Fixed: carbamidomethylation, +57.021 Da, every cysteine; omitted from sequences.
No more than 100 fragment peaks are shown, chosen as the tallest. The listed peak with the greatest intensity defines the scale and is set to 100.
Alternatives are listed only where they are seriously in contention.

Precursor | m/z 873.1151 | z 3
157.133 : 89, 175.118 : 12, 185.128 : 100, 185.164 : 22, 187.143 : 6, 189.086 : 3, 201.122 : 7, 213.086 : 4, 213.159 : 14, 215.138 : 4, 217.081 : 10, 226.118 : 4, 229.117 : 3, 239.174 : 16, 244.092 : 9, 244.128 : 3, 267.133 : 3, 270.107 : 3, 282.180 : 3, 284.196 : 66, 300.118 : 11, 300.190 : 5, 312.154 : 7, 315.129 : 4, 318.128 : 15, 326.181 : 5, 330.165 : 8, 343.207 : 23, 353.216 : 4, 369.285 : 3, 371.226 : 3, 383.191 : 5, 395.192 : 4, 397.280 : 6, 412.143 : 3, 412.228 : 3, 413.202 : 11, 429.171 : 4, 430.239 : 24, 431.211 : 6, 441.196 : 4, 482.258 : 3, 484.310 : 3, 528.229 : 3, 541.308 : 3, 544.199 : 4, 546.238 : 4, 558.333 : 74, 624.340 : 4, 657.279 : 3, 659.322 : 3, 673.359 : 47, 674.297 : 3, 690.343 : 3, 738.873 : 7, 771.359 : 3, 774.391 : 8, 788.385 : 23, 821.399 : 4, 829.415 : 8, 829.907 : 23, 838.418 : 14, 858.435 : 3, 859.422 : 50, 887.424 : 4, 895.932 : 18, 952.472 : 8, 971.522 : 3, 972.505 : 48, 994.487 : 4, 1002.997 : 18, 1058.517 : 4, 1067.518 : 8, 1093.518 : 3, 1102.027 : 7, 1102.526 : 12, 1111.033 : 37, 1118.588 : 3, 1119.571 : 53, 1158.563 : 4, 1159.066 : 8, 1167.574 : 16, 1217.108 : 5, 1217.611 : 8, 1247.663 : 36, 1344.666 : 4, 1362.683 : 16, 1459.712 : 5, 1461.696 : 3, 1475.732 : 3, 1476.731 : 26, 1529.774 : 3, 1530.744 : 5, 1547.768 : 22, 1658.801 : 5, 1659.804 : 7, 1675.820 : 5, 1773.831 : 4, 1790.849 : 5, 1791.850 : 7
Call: AIVLSETLDQANDKFLAN(deam)DKSPAR (99%)
Molecular formula: C113H185N31O40; Calculated monoisotopic mass: 2616.3395 Da; Precursor error: -6.1 ppm; Observed mass: 2616.323 Da; Residues whose order the peaks leave open: A1-I2, P22-A23
Peak annotations: a2 at 157.133; y1 at 175.118; b2 at 185.128; int(IV-CO) at 185.164; int(TL-CO) at 187.143; int(SE-CO) at 189.086; int(LS) at 201.122; int(IV) at 213.159; int(TL) at 215.138; int(SE) at 217.081; int(LD) at 229.117; int(DQ) at 244.092; int(DK) at 244.128; int(VLS-H2O) at 282.180; b3 at 284.196; int(SET-H2O) at 300.118; int(VLS) at 300.190; int(LSE-H2O) at 312.154; int(DQA) at 315.129; int(SET) at 318.128; y3-NH3 at 326.181; int(LSE) at 330.165; y3 at 343.207; a4 at 369.285; b4 at 397.280; y4-H2O at 412.228; int(DQAN) at 429.171; y4 at 430.239; int(LSET) at 431.211; b5 at 484.310; y5-NH3 at 541.308; y5 at 558.333; y11++ at 624.340; y6 at 673.359; y13++ at 738.873; y7-NH3 at 771.359; y14++ at 774.391; y7 at 788.385; y15-H2O++ at 829.415; y15-NH3++ at 829.907; y15++ at 838.418; y8 at 859.422; y16-NH3++ at 887.424; y16++ at 895.932; y17++ at 952.472; y9 at 972.505; y18-NH3++ at 994.487; y18++ at 1002.997; y19-H2O++ at 1058.517; y19++ at 1067.518; y20-H2O++ at 1102.027; y20-NH3++ at 1102.526; y20++ at 1111.033; y10 at 1119.571; y21-H2O++ at 1158.563; y21-NH3++ at 1159.066; y21++ at 1167.574; y22++ at 1217.108; y22++ isotope at 1217.611; y11 at 1247.663; y12 at 1362.683; y13-NH3 at 1459.712; y13 at 1476.731; y14-H2O at 1529.774; y14-NH3 at 1530.744; y14 at 1547.768; y15-NH3 at 1658.801; y15-NH3 isotope at 1659.804; y15 at 1675.820; y16-NH3 at 1773.831; y16 at 1790.849; y16 isotope at 1791.850

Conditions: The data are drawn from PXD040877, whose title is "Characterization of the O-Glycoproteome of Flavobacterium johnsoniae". Sample origin: Flavobacterium johnsoniae UW101. Experimental condition: strain: UW101; material: soluble fraction; extract: SDS-PAGE gel bands, trypsin digest. Proteolytic enzyme: trypsin. Analysis was carried out on Orbitrap Fusion Lumos.